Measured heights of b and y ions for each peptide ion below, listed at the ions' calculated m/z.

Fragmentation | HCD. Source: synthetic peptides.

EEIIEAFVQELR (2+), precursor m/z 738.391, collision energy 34
```text
1) (991.521,100) = y_8+
2) (259.092,77) = b_2+
3) (862.478,66) = y_7+
4) (1104.605,65) = y_9+
5) (791.441,44) = y_6+
6) (372.177,27) = b_3+
7) (644.373,24) = y_5+
8) (1217.689,17) = y_10+
9) (545.304,17) = y_4+
10) (288.203,14) = y_2+
11) (175.119,12) = y_1+
12) (417.246,7) = y_3+
13) (485.261,3) = b_4+
14) (685.340,2) = b_6+
15) (614.303,1) = b_5+
```

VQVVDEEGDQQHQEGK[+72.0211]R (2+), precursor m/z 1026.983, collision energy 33
```text
1) (228.134,100) = b_2+
2) (327.203,47) = b_3+
3) (826.417,33) = y_6+
4) (1254.582,29) = y_10+
5) (432.257,27) = y_3+
6) (1082.534,23) = y_8+
7) (1627.694,22) = y_13+
8) (1383.625,20) = y_11+
9) (175.119,20) = y_1+
10) (561.299,19) = y_4+
11) (689.358,17) = y_5+
12) (1726.763,14) = y_14+
13) (1512.667,13) = y_12+
14) (954.475,10) = y_7+
15) (1197.561,8) = y_9+
16) (1825.831,7) = y_15+
17) (863.885,6) = y_14++
18) (375.235,5) = y_2+
19) (627.795,4) = y_10++
20) (426.271,4) = b_4+
21) (756.837,4) = y_12++
22) (913.419,3) = y_15++
```

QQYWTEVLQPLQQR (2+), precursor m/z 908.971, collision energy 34
```text
1) (175.119,100) = y_1+
2) (641.373,68) = y_5+
3) (882.516,37) = y_7+
4) (1211.674,35) = y_10+
5) (257.124,31) = b_2+
6) (981.584,28) = y_8+
7) (1110.627,23) = y_9+
8) (420.188,22) = b_3+
9) (303.178,22) = y_2+
10) (769.432,22) = y_6+
11) (1397.754,17) = y_11+
12) (431.236,9) = y_3+
```